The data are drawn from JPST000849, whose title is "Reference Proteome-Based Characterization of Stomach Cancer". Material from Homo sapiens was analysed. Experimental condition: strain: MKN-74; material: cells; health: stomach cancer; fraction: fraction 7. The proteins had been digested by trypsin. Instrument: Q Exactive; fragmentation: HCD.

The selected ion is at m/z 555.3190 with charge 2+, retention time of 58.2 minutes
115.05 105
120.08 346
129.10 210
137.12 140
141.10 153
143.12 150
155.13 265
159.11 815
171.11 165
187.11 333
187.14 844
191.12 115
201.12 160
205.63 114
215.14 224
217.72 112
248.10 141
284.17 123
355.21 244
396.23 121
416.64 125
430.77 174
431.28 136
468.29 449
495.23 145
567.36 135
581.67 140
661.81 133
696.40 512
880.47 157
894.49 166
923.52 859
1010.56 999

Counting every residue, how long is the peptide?
Length: 11 residues.

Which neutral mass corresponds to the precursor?
Neutral mass: 1108.623 Da; formula: (m/z − 1.00728) × 2.

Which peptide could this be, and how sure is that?
1. VSGGLEVLAEK[+8.0142] - 0.99

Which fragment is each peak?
{"internal GG": 115.05, "y1-H2O": 137.12, "internal GL-CO": 143.12, "y1": 155.13, "a2": 159.11, "internal GL": 171.11, "b2": 187.11, "y2": 284.17, "y3": 355.21, "b5-H2O": 396.23, "y4": 468.29, "y5": 567.36, "y6": 696.40, "y9": 923.52, "y10": 1010.56}

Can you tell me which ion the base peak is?
The peak at m/z 1010.56 is y10: the last 10 residues (SGGLEVLAEK), charge 1+.